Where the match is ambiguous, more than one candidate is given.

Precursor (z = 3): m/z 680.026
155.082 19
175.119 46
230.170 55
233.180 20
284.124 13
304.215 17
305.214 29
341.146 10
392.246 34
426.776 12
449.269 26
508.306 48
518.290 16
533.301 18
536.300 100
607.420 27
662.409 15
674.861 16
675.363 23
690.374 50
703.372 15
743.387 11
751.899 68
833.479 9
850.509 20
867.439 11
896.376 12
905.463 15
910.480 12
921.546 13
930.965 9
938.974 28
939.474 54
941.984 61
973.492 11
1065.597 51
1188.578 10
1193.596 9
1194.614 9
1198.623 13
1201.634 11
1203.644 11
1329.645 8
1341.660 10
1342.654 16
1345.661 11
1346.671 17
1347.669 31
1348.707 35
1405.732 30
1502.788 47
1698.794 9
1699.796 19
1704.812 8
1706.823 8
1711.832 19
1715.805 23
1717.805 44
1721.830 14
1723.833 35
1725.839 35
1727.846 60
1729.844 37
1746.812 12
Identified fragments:
m/z 175.12: y1 +R
m/z 607.42: y2 +K(tmtpro)
m/z 304.22: y2++
m/z 850.51: y5 +GGE
m/z 921.55: y6 +A
m/z 1065.60: y8 +GS
m/z 533.30: y8++
m/z 1348.71: y11 +PGE
m/z 674.86: y11++
m/z 1405.73: y12 +G
m/z 703.37: y12++
m/z 1502.79: y13 +P
m/z 751.90: y13++
m/z 392.25: b1 +(tmtpro)-S
m/z 449.27: b2 +G
m/z 536.30: b3 +S
m/z 690.37: b5 +PG
m/z 973.49: b8 +PGE
m/z 1188.58: b11 +GSA
m/z 833.48: y5-NH3
m/z 743.39: y13-NH3++
m/z 518.29: b3-H2O
m/z 508.31: a3
m/z 155.08: PG internal
m/z 284.12: PGE internal
m/z 341.15: GPGE internal
m/z 305.21: whole tag
m/z 675.36: y11++ isotope
Call: (tmtpro)-SGSPGPGEGSAGGEK(tmtpro)R
Est. probability: 99%
Chemical formula: C72[13C]14H142N22[15N]4O30; Bond coverage: 10 of 15; From protein: Transcription intermediary factor 1-beta (TRIM28, Q13263); Residues: 17-32; Order not fixed by the main ion series: P6-E8, G9-S10, G12-E14

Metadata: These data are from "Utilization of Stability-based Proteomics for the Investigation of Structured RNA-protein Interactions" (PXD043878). organism=Homo sapiens. Experimental condition: strain: LNCaP; material: nuclear lysate. Digestion enzyme: trypsin. MS instrument: Orbitrap Exploris 480 | fragmentation: HCD.